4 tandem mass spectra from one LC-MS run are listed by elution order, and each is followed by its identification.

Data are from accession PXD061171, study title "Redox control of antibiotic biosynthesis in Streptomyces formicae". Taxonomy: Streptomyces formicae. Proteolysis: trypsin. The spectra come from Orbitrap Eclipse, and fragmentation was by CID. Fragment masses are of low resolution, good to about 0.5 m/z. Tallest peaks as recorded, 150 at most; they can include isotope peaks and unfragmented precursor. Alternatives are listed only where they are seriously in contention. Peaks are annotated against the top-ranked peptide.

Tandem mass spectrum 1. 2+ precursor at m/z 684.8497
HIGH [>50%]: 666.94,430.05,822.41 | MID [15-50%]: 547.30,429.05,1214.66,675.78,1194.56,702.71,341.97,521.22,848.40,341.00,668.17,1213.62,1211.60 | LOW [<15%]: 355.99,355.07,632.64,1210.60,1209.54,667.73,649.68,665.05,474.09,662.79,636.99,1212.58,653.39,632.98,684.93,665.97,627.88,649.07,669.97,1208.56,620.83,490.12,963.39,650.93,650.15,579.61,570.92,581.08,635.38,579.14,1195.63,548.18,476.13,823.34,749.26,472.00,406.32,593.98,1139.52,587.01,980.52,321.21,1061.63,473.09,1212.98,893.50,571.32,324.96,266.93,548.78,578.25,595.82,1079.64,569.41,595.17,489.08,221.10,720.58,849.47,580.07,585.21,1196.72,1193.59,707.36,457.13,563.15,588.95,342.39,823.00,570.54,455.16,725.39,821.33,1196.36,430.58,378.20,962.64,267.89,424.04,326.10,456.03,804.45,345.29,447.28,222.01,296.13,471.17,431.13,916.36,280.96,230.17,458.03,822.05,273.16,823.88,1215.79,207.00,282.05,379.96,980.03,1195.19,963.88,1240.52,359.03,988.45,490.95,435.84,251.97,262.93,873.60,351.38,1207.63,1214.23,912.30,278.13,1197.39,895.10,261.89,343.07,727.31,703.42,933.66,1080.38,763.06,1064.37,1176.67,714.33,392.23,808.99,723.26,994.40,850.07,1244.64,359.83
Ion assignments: 822.41 -> b5, 547.30 -> y5, 675.78 -> prec-H2O++, 1194.56 -> b9, 521.22 -> b2, 848.40 -> y8, 963.39 -> y9, 548.18 -> y5 M+1, 476.13 -> y4, 749.26 -> y7, 406.32 -> b1, 980.52 -> b7, 1061.63 -> b8-H2O, 893.50 -> b6, 1079.64 -> b8, 849.47 -> y8 M+1
Proposed sequence: [+304.2071]-TDVSDASVDR (confidence 99%)

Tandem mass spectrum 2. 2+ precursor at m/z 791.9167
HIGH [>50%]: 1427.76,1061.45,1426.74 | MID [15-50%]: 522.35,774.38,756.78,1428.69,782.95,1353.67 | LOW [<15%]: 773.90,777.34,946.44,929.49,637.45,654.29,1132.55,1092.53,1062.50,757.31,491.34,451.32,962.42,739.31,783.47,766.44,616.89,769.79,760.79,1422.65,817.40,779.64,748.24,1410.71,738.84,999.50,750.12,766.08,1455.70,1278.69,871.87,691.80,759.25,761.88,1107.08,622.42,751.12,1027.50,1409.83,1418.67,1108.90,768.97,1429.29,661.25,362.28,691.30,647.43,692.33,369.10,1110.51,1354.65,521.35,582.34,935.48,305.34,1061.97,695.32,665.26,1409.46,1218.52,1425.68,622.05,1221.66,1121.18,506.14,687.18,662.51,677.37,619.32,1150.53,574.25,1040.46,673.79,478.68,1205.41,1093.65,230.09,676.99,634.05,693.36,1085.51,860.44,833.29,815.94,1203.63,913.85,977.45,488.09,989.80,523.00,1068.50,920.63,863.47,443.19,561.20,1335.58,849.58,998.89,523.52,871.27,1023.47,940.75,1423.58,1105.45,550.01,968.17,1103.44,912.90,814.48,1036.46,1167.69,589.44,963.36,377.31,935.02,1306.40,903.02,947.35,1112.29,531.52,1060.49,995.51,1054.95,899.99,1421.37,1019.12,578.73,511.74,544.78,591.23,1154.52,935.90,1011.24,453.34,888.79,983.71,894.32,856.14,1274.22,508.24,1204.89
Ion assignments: 1061.45 -> b6, 522.35 -> y2, 782.95 -> prec-H2O++, 946.44 -> b5, 929.49 -> y5, 637.45 -> y3, 654.29 -> b3, 1132.55 -> b7, 1092.53 -> y6, 491.34 -> b2, 451.32 -> y1, 766.44 -> y4, 817.40 -> b4, 362.28 -> b1, 1221.66 -> y7, 1093.65 -> y6 M+1, 1203.63 -> y7-H2O, 947.35 -> b5 M+1
Proposed sequence: [+304.2071]-GEYYEDAK[+304.2071] (confidence 99%)

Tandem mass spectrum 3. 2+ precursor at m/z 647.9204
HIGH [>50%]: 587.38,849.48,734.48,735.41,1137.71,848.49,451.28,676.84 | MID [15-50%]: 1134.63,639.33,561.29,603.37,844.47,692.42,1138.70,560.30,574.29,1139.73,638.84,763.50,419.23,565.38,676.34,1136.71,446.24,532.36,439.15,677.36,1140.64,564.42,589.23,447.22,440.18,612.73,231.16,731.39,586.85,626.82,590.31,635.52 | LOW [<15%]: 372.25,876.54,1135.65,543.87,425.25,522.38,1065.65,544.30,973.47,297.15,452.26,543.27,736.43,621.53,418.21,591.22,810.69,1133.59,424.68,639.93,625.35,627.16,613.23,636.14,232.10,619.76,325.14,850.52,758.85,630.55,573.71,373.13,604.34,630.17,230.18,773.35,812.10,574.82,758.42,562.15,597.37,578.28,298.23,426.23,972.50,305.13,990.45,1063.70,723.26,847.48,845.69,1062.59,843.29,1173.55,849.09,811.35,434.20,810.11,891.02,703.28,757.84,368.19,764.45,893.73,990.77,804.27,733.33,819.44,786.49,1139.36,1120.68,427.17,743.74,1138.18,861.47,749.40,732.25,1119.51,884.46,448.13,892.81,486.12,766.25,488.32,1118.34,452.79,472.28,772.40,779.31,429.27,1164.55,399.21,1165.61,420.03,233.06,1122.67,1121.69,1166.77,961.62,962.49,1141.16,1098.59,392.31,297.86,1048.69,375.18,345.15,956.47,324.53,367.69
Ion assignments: 451.28 -> y1, 603.37 -> b3, 844.47 -> b6, 692.42 -> y4, 638.84 -> prec-H2O++, 763.50 -> y5, 419.23 -> b1, 532.36 -> b2, 564.42 -> y2, 731.39 -> b5, 635.52 -> y3, 876.54 -> y6, 452.26 -> y1 M+1, 604.34 -> b3 M+1, 764.45 -> y5 M+1, 732.25 -> b5 M+1
Proposed sequence: [+304.2071]-NLAGALK[+304.2071] (confidence 99%)

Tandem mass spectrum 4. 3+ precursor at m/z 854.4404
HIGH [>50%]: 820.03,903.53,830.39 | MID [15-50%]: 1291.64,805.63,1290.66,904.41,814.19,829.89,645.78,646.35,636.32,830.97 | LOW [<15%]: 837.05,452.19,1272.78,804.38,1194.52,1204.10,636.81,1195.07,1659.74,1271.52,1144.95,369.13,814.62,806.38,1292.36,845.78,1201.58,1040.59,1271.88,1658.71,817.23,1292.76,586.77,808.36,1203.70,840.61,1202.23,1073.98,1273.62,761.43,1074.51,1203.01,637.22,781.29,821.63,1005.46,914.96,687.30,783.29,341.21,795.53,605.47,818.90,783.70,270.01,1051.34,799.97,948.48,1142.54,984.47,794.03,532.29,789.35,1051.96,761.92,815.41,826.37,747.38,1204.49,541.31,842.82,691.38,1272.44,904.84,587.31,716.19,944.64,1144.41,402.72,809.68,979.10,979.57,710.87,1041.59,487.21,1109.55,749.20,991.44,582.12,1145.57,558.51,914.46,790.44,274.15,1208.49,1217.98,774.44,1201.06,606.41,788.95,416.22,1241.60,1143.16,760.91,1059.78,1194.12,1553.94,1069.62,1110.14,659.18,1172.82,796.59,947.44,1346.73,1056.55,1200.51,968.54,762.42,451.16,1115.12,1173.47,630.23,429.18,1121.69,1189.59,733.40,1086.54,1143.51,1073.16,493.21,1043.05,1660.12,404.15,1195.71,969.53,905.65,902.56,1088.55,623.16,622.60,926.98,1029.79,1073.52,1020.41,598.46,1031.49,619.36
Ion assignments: 903.53 -> b6, 830.39 -> y16++, 1290.66 -> y12, 904.41 -> b6 M+1, 645.78 -> y12++, 636.32 -> b10++, 452.19 -> b6++, 804.38 -> b5, 1194.52 -> b21++, 1271.52 -> b10, 1144.95 -> b20++, 1658.71 -> y16, 687.30 -> y7, 691.38 -> b4, 274.15 -> y2, 416.22 -> y4
Proposed sequence: [+304.2071]-EADALVPDGVPDEVYEAAAAVR (confidence 90%)